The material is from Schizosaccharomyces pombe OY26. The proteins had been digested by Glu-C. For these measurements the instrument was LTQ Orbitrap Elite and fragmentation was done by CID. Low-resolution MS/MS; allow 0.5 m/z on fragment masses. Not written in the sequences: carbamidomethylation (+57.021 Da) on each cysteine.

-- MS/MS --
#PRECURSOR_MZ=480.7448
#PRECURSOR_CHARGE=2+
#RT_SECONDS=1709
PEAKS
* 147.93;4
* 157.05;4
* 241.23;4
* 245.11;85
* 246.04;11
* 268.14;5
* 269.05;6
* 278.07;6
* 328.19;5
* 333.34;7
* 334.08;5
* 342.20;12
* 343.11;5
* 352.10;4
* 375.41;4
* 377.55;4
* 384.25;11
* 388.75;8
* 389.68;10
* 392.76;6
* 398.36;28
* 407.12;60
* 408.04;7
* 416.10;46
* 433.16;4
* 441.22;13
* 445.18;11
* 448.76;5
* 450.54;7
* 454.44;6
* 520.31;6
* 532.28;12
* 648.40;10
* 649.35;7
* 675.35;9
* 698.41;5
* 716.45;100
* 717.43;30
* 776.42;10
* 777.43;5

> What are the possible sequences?
ALKKCDPE
Confidence in the match: 0.99

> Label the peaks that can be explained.
147.93 [y1], 245.11 [y2], 520.31 [y4], 648.40 [y5], 776.42 [y6], 388.75 [y6 2+], 445.18 [y7 2+], 441.22 [b4], 716.45 [b6], 407.12 [b7 2+], 342.20 [y3-H2O], 698.41 [b6-H2O], 157.05 [a2], 717.43 [b6 isotope], 777.43 [y6 isotope]